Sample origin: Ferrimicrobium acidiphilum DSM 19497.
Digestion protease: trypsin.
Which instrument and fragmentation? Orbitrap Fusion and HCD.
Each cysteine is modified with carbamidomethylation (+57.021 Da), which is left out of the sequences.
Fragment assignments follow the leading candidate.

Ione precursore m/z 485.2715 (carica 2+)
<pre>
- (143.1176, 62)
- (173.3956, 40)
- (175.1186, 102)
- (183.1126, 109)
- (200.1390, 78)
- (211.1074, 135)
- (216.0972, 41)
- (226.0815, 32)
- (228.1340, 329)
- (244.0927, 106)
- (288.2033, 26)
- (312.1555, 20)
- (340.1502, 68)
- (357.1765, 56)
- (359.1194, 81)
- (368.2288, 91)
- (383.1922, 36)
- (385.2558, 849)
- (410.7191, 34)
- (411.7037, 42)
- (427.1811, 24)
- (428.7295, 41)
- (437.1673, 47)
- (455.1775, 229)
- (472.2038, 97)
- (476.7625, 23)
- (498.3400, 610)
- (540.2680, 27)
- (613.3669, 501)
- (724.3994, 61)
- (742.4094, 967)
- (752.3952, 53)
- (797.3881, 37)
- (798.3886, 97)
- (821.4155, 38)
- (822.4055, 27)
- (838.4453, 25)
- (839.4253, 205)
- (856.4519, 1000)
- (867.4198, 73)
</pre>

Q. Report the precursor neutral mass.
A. 968.528 Da, which is the difference m/z − 1.00728 multiplied by 2.

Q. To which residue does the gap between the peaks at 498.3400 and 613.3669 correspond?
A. That is a gap of 115.0269, so it matches aspartate (D) (residue mass 115.0269).

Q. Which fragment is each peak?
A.
- 175.1186: y1 +R
- 288.2033: y2 +L
- 385.2558: y3 +P
- 498.3400: y4 +I
- 613.3669: y5 +D
- 742.4094: y6 +E
- 856.4519: y7 +N
- 428.7295: y7^2+
- 228.1340: b2 +IN
- 357.1765: b3 +E
- 472.2038: b4 +D
- 368.2288: y3-NH3
- 724.3994: y6-H2O
- 838.4453: y7-H2O
- 839.4253: y7-NH3
- 211.1074: b2-NH3
- 340.1502: b3-NH3
- 455.1775: b4-NH3
- 200.1390: a2
- 476.7625: prec-NH3^2+
- 216.0972: internal NE-CO
- 226.0815: internal NE-H2O
- 244.0927: internal NE
- 359.1194: internal NED

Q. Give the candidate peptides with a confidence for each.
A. INEDIPLR
Est. probability: 99%

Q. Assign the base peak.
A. At m/z 856.4519 the ion is y7, which denotes the last 7 residues (NEDIPLR), charge 1+.

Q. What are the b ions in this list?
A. b2, b3 and b4.

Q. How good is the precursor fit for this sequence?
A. We calculate m/z 485.2718, so the error is -0.7 ppm.